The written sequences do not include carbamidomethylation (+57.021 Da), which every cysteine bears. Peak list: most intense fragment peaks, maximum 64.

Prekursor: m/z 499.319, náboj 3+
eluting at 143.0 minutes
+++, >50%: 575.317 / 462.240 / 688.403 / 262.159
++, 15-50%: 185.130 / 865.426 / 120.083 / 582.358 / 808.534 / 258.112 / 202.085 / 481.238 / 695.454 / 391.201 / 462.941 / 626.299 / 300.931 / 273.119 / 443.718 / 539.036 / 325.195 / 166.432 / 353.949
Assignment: LALGGGLLLLLAESR
Certainty: very strong, 99%
Formula: C68H122N18O19; Calculated mass: 1494.9134 Da; Bonds covered: 7 of 14; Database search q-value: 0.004; Protein match: Surfeit locus protein 4 (SURF4, O15260); Residues: 121-135; Termini: one end was not made by the enzyme
Labelled peaks:
- b2, 185.13
- y3, 391.20
- y4, 462.24
- y5, 575.32
- b7, 582.36
- y6, 688.40
- b8, 695.45
- b9, 808.53

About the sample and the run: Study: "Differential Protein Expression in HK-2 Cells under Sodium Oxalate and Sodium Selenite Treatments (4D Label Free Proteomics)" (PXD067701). Species sampled: Homo sapiens. Human proximal tubular HK-2 cells were exposed to sodium oxalate (with sodium selenite also studied) to investigate oxalate-induced injury and ferroptosis by label-free proteomics. These runs hold untreated HK-2 cells and sodium oxalate-treated cells, three replicates each. The sample: strain: HK-2; material: cells; treatment: sodium oxalate. Protease: trypsin. These are HCD spectra acquired on Q Exactive.